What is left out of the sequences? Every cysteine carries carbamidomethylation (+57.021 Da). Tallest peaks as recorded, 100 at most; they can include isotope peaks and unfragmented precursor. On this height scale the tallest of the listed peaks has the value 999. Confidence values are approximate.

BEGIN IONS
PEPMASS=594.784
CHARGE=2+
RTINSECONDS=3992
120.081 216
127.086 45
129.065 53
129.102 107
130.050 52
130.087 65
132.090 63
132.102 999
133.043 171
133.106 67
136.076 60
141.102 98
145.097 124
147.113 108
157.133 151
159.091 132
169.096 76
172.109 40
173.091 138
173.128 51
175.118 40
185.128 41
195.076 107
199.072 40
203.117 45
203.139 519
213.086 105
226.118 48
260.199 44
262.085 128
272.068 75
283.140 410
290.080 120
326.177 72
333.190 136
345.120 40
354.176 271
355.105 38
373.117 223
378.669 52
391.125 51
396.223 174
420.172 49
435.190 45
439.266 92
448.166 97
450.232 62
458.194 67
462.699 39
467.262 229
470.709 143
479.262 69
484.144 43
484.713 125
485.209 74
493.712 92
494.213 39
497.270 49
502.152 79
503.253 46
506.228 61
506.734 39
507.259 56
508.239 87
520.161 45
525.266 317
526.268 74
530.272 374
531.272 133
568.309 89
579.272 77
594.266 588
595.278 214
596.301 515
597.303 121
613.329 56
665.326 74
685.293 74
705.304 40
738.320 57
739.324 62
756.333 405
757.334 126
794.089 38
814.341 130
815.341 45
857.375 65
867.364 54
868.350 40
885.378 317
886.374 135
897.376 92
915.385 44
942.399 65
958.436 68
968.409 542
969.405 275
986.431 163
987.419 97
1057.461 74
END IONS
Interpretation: APGQLECETAI
Probability correct: 98%
Could also be: n/a
Calculated monoisotopic mass: 1187.5492 Da; Share of listed intensity explained: 49%; Protein match: Talin-1 (TLN1, Q9Y490); Position in protein: 1655-1665; Species: Homo sapiens; Residues whose order the peaks leave open: A1-P2, E6-C7
Assigned peaks: 132.102 = y1, 203.139 = y2, 169.096 = b2, 226.118 = b3, 354.176 = b4, 467.262 = b5, 756.333 = b7, 885.378 = b8, 986.431 = b9, 1057.461 = b10, 185.128 = y2-H2O, 450.232 = b5-NH3, 579.272 = b6-NH3, 738.320 = b7-H2O, 867.364 = b8-H2O, 868.350 = b8-NH3, 968.409 = b9-H2O, 141.102 = a2, 439.266 = a5, 857.375 = a8, 283.140 = internal PGQ, 373.117 = internal CET-H2O, 391.125 = internal CET, 396.223 = internal PGQL, 525.266 = internal PGQLE, 685.293 = internal PGQLEC, 133.043 = Imm-C(cam), 133.106 = y1 13C, 526.268 = internal PGQLE 13C, 757.334 = b7 13C, 886.374 = b8 13C, 969.405 = b9-H2O 13C

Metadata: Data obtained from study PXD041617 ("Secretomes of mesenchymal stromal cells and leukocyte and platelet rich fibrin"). Sample species: Homo sapiens. Experimental condition: material: L-PRF conditioned medium; extract: conditioned medium, 3 kDa ultrafiltration. Digestion of the proteins employed trypsin. MS instrument: LTQ Orbitrap Elite | fragmentation: HCD.